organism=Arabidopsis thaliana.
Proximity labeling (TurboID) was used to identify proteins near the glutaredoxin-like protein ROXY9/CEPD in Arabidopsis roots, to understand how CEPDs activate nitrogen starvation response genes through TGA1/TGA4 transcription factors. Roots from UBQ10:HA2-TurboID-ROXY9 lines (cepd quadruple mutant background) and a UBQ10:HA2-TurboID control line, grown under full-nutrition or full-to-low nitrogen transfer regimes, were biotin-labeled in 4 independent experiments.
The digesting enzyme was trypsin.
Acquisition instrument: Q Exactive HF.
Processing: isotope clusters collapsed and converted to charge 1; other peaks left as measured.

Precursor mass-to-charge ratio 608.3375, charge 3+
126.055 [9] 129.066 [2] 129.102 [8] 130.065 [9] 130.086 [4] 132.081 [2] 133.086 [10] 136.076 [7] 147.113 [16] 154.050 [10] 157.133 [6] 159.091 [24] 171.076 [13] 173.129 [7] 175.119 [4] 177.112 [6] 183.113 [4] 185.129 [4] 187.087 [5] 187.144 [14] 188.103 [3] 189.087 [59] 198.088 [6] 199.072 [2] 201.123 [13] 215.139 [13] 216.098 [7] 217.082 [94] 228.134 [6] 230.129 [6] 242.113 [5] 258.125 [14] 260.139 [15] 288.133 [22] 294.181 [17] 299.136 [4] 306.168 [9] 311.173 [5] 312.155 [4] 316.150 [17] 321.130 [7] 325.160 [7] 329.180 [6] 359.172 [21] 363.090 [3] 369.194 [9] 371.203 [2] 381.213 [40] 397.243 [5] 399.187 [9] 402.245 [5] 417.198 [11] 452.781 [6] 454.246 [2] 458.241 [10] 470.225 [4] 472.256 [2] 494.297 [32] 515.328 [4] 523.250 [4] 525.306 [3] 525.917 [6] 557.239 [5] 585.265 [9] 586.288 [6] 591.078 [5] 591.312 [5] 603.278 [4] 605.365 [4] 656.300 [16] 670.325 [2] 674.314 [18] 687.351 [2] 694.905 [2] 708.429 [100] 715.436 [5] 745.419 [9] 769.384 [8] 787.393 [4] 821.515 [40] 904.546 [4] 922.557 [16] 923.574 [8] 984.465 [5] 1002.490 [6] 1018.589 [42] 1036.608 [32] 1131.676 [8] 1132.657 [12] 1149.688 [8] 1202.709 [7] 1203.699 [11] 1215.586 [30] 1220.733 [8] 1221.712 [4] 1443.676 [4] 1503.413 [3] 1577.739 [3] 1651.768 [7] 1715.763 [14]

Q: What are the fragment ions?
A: 129.102 (y1-H2O); 130.086 (y1-NH3); 147.113 (y1); 157.133 (internal AL-CO); 159.091 (W immonium); 173.129 (internal VT-CO); 183.113 (internal VT-H2O); 185.129 (internal AL); 187.144 (internal TL-CO); 188.103 (internal NT-CO); 189.087 (a2); 198.088 (internal NT-H2O); 199.072 (b2-H2O); 201.123 (internal VT); 215.139 (internal TL); 216.098 (internal NT); 217.082 (b2); 228.134 (internal LN); 230.129 (internal WA-CO); 258.125 (internal WA); 260.139 (internal TW-CO); 288.133 (internal TW); 294.181 (y2); 311.173 (internal LNT-H2O); 316.150 (b3); 329.180 (internal LNT); 359.172 (internal TWA); 381.213 (y3); 399.187 (b4-H2O); 417.198 (b4); 452.781 (y8-H2O++); 458.241 (internal VTWA); 472.256 (internal TWAL); 494.297 (y4); 585.265 (b5-H2O); 603.278 (b5); 656.300 (b6-H2O); 674.314 (b6); 694.905 (y12-H2O++); 708.429 (y6); 745.419 (y13-H2O++); 769.384 (b7-H2O); 787.393 (b7); 821.515 (y7); 904.546 (y8-H2O); 922.557 (y8); 1002.490 (b9); 1018.589 (y9-H2O); 1036.608 (y9); 1131.676 (y10-H2O); 1132.657 (y10-NH3); 1149.688 (y10); 1202.709 (y11-H2O); 1203.699 (y11-NH3); 1220.733 (y11)

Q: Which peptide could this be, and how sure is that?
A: SEVTWALNTLTLLSFK
Conf.: 99%
Close rivals: -

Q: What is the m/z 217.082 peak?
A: That peak, m/z 217.082, is b2: the first 2 residues (SE), charge 1+.